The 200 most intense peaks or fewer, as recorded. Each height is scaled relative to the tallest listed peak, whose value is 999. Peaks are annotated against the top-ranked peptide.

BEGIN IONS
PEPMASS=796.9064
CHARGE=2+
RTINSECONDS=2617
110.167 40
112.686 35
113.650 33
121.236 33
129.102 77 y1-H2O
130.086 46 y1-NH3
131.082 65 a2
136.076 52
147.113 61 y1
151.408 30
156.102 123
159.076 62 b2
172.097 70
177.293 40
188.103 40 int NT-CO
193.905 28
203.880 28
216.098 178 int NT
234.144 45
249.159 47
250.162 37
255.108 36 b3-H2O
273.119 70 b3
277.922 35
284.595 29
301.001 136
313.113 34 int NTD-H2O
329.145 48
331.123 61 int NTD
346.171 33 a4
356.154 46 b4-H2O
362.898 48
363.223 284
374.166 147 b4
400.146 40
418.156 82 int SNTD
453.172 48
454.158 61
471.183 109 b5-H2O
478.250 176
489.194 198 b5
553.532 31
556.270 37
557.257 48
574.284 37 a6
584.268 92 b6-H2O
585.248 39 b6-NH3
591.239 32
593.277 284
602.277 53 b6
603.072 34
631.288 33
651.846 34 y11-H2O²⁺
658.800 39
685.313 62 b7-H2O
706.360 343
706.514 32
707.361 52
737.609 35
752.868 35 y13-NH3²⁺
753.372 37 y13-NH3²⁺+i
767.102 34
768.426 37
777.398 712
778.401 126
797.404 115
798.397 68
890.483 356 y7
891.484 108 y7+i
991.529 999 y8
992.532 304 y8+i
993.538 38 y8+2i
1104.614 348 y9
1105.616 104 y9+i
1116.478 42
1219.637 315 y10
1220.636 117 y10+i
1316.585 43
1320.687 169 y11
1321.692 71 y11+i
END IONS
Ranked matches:
* ASNTDITVSLDDK[+86.0368]K 90%
Modified residues: hydroxyisobutyrylation on K13
Mass error: +2.6 ppm
Cleavages seen: 7 of 13
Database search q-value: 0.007

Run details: This one is from Frankliniella sp. BIOUG14947-G11. Conditions of this sample: material: whole insect; extract: anti-lactyllysine immunoaffinity enrichment. Proteolysis: trypsin. Fragmentation by HCD; spectra measured on Q Exactive HF.